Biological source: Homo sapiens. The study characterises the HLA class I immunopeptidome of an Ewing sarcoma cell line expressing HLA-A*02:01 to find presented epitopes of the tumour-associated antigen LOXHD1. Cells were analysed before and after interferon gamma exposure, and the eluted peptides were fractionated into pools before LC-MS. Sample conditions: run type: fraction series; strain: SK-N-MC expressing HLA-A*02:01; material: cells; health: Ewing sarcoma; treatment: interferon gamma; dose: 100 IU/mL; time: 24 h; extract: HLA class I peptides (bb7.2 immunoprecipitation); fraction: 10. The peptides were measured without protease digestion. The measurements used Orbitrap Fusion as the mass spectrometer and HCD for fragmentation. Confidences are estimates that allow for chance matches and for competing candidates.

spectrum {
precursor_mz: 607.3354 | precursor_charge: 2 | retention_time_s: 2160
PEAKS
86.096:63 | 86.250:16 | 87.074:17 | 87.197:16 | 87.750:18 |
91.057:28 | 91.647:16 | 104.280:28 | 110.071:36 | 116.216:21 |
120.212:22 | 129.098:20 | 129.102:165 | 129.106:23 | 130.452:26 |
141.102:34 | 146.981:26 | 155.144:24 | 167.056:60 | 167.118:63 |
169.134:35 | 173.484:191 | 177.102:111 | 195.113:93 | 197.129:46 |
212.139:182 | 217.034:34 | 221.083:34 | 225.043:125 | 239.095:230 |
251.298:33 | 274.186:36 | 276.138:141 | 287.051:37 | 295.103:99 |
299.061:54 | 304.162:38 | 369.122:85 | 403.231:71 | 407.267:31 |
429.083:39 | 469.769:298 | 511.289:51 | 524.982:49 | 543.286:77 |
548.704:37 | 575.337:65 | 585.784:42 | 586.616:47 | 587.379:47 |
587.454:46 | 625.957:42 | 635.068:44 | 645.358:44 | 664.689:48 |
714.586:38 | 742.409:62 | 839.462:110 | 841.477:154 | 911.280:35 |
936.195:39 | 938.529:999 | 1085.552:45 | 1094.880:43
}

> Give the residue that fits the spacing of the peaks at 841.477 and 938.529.
The difference is 97.052, which corresponds to proline (P), residue mass 97.053.

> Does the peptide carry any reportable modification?
Yes. The peptide carries the following: oxidation on M2.

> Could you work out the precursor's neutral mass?
Neutral mass = 2 × (m/z − 1.00728) = 1212.656 Da.

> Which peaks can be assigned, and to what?
y2	274.19
y3	403.23
y5	645.36
y7	841.48
y8	938.53
y8++	469.77
y9++	543.29
b2	276.14
y9-CH4SO++	511.29
b2-CH4SO	212.14
parent-CH4SO++	575.34
int PPVL	407.27
immonium L/I	86.10

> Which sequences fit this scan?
{"KM(+15.99)PPVLEERV": "firm"}